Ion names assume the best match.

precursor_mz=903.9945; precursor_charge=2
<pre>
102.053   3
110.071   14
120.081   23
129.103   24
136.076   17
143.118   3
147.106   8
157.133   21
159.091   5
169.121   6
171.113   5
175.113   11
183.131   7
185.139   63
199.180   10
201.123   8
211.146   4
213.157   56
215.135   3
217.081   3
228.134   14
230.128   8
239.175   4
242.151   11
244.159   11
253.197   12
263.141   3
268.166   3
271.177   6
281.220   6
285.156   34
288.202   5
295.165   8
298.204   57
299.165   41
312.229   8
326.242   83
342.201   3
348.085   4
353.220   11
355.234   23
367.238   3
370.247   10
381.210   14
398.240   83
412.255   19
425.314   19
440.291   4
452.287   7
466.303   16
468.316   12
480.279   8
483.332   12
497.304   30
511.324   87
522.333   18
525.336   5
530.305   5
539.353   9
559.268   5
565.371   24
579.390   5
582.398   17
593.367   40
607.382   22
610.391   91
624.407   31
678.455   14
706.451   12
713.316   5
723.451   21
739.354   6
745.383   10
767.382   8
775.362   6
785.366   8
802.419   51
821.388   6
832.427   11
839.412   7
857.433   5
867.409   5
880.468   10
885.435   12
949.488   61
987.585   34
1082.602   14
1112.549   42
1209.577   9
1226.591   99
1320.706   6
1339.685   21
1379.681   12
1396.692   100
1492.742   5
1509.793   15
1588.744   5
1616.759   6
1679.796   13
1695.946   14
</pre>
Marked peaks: y(2) = 288.20, y(4) = 530.31, y(6) = 745.38, y(7) = 802.42, y(8) = 949.49, y(9) = 1112.55, y(10) = 1226.59, y(11) = 1339.69, y(12) = 1396.69, y(13) = 1509.79, b(5) = 468.32, y(2)-NH3 = 271.18, y(10)-NH3 = 1209.58, y(12)-NH3 = 1379.68, y(13)-NH3 = 1492.74, b(9)-H2O = 987.59, a(2) = 157.13, internal GIN = 285.16, internal IGIN = 398.24, immonium F = 120.08, immonium Y = 136.08
Peptide candidates:
* ALLIGINYFGSQNQLR, 99%
Formula: C82H131N23O23
Error: -2.4 ppm
Cleavages seen: 10 of 15
Observed mass: 1805.974 Da
Order taken from the database: A1-L3, S11-Q12, N13-Q14, L15-R16

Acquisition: The peptides come from proteins digested with trypsin.